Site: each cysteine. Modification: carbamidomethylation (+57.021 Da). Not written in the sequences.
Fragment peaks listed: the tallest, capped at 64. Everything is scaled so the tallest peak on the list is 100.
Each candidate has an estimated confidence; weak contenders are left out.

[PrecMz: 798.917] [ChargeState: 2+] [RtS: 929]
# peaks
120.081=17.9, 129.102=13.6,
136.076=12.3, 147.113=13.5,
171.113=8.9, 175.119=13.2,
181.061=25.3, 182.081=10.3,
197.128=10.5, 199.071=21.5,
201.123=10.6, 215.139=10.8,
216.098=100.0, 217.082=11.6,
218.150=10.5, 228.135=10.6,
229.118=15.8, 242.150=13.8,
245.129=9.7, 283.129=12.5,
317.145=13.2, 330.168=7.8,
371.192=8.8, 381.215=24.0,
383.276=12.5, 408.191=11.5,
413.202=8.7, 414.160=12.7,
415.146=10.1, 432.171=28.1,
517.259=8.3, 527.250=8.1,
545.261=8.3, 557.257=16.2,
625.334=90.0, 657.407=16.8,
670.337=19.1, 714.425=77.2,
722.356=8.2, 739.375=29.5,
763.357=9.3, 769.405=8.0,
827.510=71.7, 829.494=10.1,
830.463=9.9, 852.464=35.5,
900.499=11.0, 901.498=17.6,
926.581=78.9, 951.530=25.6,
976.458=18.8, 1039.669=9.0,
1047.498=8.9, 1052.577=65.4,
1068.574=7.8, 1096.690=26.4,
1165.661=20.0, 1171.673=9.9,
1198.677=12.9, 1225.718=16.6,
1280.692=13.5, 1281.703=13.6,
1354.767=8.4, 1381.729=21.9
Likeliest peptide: SQTDITVLNPFYAK (0.99)
Modifications: none
Formula: C73H113N17O23
Matched intensity: 56%
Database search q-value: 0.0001
Observed mass: 1595.819 Da
Assigned peaks: 120.081: Imm-F, 129.102: y1-H2O, 136.076: Imm-Y, 147.113: y1, 197.128: IT-H2O internal, 199.071: b2-NH3, 201.123: y2-NH3, 215.139: IT internal, 216.098: b2, 217.082: TD internal, 218.150: y2, 228.135: LN internal, 229.118: DI internal, 245.129: PF internal, 317.145: b3, 330.168: TDI internal, 381.215: y3, 408.191: PFY internal, 414.160: b4-H2O, 415.146: b4-NH3, 432.171: b4, 517.259: a5, 527.250: b5-H2O, 545.261: b5, 625.334: y5, 722.356: y6-NH3, 739.375: y6, 852.464: y7, 951.530: y8, 1052.577: y9, 1165.661: y10, 1280.692: y11, 1281.703: y11 13C, 1381.729: y12

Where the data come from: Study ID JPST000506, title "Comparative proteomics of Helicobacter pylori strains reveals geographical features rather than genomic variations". Conditions of this sample: organism: Helicobacter pylori. Proteolytic enzyme: trypsin.